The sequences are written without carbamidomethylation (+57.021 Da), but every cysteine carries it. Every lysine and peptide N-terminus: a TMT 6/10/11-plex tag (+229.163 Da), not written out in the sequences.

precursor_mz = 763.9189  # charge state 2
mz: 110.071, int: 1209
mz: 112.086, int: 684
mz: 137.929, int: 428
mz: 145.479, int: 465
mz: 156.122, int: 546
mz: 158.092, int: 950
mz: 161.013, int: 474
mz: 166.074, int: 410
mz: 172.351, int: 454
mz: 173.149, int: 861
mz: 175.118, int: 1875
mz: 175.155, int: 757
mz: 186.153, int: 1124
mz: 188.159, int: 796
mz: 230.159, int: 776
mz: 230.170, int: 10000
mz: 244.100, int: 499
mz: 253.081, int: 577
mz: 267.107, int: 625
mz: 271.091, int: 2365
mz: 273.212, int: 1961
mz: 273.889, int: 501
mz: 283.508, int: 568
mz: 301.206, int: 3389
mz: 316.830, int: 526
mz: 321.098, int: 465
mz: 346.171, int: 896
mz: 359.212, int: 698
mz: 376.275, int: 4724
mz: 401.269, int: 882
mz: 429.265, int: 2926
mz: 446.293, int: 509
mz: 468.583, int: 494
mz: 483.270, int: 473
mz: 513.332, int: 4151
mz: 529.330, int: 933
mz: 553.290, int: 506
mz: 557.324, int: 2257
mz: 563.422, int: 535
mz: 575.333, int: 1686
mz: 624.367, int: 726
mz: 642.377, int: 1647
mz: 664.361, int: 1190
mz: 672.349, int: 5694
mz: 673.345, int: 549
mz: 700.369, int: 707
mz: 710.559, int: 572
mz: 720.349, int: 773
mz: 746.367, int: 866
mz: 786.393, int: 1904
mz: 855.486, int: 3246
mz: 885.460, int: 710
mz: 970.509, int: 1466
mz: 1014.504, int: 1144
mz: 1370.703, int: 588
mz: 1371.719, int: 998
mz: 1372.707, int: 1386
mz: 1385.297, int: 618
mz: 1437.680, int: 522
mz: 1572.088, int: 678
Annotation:
- y1 +K, 376.275
- y2 +H, 513.332
- y3 +E, 642.377
- y5 +NV, 855.486
- y6 +N[Deamidated], 970.509
- b1 +A, 301.206
- b2 +Q, 429.265
- b3 +Q, 557.324
- b4 +N[Deamidated], 672.349
- b5 +N, 786.393
- b6 +V, 885.460
- b7 +E, 1014.504
- y3-H2O, 624.367
- a1, 273.212
- a2, 401.269
- a3, 529.330
- internal EH, 267.107
- imm H, 110.071
- cleaved tag, 230.170
What it could be:
1. AQQN[Deamidated]NVEHK (very strong)
Chemical formula: C59[13C]8H109N17[15N]2O21
Theoretical neutral mass: 1525.8255 Da
Backbone bonds with an ion: 8 of 8
From protein: Small ribosomal subunit protein eS7 (RPS7, P62081)
Position in protein: 161-169
Species: Homo sapiens
Measured neutral mass: 1525.823 Da

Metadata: Source organism: Homo sapiens. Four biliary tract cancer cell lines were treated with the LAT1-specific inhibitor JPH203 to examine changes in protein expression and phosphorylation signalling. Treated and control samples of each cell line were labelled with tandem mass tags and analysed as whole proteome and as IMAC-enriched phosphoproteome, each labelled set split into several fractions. Cells treated with JPH203 for 1 day; proteins digested, TMT-labelled, phosphopeptides enriched by immobilized metal affinity chromatography (IMAC) or whole proteome analysed; fractionated; LC-MS/MS on Q Exactive with MS2-based TMT quantitation. Conditions of this sample: strain: HuCCT1; material: biliary tract cancer cells; extract: whole proteome. Enzyme used for proteolysis: trypsin. Acquisition instrument: Q Exactive.